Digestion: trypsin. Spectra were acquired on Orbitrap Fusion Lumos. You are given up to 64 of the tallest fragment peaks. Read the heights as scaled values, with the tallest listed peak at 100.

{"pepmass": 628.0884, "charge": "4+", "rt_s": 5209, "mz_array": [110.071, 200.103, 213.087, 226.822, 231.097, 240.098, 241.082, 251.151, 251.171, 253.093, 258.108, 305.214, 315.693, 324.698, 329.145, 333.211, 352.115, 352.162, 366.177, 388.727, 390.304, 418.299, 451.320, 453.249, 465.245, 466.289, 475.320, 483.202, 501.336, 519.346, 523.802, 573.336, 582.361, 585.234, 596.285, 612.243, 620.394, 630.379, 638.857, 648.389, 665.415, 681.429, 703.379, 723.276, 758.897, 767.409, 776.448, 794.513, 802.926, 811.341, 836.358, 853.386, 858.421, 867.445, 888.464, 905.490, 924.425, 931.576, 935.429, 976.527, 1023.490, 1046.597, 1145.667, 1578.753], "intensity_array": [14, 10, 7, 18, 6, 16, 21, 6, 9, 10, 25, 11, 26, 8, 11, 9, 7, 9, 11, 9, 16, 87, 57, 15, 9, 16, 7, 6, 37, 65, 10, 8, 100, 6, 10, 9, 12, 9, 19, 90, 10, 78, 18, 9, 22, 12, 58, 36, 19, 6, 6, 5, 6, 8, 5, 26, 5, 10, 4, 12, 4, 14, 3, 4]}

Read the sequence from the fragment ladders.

The precursor, m/z 628.0884 with charge state 4+, has neutral mass 2508.324 Da.

Reading from the C-terminal end, the y series starts at water plus a proton (19.018):
y1 451.320: +432.302 = K(+304.21)
y2 582.361: +131.041 = M
y3 681.429: +99.068 = V
y4 794.513: +113.084 = L/I
y5 931.576: +137.063 = H
y6 1046.597: +115.021 = D
y7 1145.667: +99.070 = V
Interval from the last y ion to the full peptide (MH+): 1363.66 = an open gap

The b ladder begins at 1.007 (a proton) and is read from the N-terminus:
b1 418.299: +417.292 = L/I with the terminal +304.21
b2 519.346: +101.047 = T
b3 648.389: +129.043 = E
b4 776.448: +128.059 = Q
b5 905.490: +129.042 = E
b6 976.527: +71.037 = A
b 1578.753: +602.226 = an open gap

Between the cleavages of b 976.527 and y 1145.667, by the precursor mass: 388.15 = an open gap

These steps get as far as [+304.2071]-LTEQEA[388.15]VDHLVMK[+304.2071], leaving the gaps open. L = Leu or Ile.

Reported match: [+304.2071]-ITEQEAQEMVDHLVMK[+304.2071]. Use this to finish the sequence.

388.15: QEM, 388.142 by calculation
Total: 2508.321 Da calculated, 2508.324 Da from the precursor.

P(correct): 99%
Peak identities: 110.07 immonium H | 200.10 int. AQ | 213.09 int. TE-H2O | 231.10 int. TE | 240.10 int. EQ-H2O | 251.15 int. HL | 253.09 int. DH | 258.11 int. EQ | 305.21 tag ion | 329.15 int. QEA | 352.16 int. VDH | 366.18 int. DHL | 390.30 a1+ | 418.30 b1+ | 451.32 y1+ | 465.25 int. VDHL | 466.29 y5++ | 483.20 int. MVDH | 501.34 b2-H2O+ | 519.35 b2+ | 523.80 y6++ | 573.34 y7++ | 582.36 y2+ | 620.39 a3+ | 630.38 b3-H2O+ | 638.86 y8++ | 648.39 b3+ | 681.43 y3+ | 703.38 y9++ | 758.90 y10-NH3++ | 767.41 y10++ | 776.45 b4+ | 794.51 y4+ | 802.93 y11++ | 858.42 b12++ | 867.45 y12++ | 888.46 b5-NH3+ | 905.49 b5+ | 931.58 y5+ | 976.53 b6+ | 1046.60 y6+ | 1145.67 y7+ | 1578.75 b11+